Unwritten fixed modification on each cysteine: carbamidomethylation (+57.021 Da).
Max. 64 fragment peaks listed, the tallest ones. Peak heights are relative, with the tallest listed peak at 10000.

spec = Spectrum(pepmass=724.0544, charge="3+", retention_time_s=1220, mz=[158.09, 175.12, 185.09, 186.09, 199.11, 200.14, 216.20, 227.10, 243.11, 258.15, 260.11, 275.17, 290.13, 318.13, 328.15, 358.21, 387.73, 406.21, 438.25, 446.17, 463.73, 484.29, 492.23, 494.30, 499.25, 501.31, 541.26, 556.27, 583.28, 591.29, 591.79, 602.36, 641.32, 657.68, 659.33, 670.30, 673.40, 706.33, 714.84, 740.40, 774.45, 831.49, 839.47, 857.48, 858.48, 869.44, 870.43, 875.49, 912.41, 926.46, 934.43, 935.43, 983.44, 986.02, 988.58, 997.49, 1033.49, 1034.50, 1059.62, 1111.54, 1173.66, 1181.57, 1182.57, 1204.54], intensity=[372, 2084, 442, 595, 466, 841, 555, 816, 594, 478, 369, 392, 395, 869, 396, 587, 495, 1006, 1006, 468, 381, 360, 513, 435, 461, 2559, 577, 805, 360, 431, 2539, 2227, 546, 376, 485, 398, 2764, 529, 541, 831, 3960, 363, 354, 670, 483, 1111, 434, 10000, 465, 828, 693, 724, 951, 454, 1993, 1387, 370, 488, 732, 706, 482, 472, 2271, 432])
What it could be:
1. KAPETNVEGANAITTATPTKR, probability 99%
Mods: none
Chemical formula: C91H156N28O33
Calculated monoisotopic mass: 2169.1390 Da
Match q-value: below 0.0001
Protein match: Microtubule associated protein 1S (EmuJ_000346700, A0A068XZZ3)
Residues: 467-487
Taxon: Echinococcus multilocularis
Order not fixed by the main ion series: K1-A2, P3-V7, P18-K20
Fragment matches: {"158.09": "y1-17", "175.12": "y1", "186.09": "internal-AN", "199.11": "internal-TP", "200.14": "b2", "227.10": "internal-PE", "243.11": "internal-GAN", "328.15": "internal-PET", "387.73": "y7(2+)", "438.25": "y8(2+)", "463.73": "b9(2+)", "484.29": "y4-17", "499.25": "b10(2+)", "501.31": "y4", "541.26": "internal-PETNV", "556.27": "b11(2+)", "583.28": "b12-17(2+)", "591.79": "b12(2+)", "602.36": "y5", "657.68": "y19(3+)", "670.30": "internal-PETNVE", "673.40": "y6", "740.40": "b7", "774.45": "y7", "857.48": "y8-18", "858.48": "y8-17", "869.44": "b8", "875.49": "y8", "926.46": "b9", "986.02": "y19(2+)", "988.58": "y9", "997.49": "b10", "1059.62": "y10", "1111.54": "b11", "1173.66": "y11", "1182.57": "b12"}

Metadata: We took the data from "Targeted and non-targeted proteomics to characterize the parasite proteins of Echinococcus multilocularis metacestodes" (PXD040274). Organism: Echinococcus multilocularis. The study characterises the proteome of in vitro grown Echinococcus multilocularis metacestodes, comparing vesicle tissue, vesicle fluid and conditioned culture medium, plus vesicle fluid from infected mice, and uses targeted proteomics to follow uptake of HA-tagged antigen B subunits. Sample details: material: metacestode vesicle tissue; method: nanoLC C18, Q Exactive, data-dependent label-free. The proteins had been digested by trypsin. Fragmentation was carried out by HCD.